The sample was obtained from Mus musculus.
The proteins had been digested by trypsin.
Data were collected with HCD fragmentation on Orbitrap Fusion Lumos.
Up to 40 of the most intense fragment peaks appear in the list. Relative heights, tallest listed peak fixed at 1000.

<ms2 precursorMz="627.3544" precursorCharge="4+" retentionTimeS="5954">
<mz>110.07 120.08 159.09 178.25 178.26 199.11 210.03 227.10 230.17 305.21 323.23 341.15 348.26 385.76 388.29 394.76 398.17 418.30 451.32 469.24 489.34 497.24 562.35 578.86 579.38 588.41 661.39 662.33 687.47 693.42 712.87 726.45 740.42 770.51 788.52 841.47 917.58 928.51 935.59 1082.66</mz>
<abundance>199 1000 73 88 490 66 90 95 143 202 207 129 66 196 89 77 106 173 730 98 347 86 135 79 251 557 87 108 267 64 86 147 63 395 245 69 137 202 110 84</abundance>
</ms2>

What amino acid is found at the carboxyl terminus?
K, lysine.

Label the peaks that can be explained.
immonium F 120.08, PE-CO internal 199.11, PE internal 227.10, intact tag 305.21, PEN internal 341.15, PENG internal 398.17, b1 418.30, y1 451.32, b2 489.34, PENGV internal 497.24, y2-NH3 562.35, y2 579.38, b3 588.41, b4 687.47, y10^2+ 712.87, y3 726.45, b5-H2O 770.51, b5 788.52, y4 841.47, b6-H2O 917.58, y5 928.51, b6 935.59, b7 1082.66

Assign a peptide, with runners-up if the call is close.
(tmtpro)-IAVVTFFPENGVSDFQK(tmtpro)
Match confidence: 0.99
Other contenders: nothing close

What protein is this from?
Threonine synthase-like 1 (Thnsl1, Q8BH55), residues 401 to 417.

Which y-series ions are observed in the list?
y1, y2, y3, y4, y5 and y10.

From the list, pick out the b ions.
b1, b2, b3, b4, b5, b6 and b7.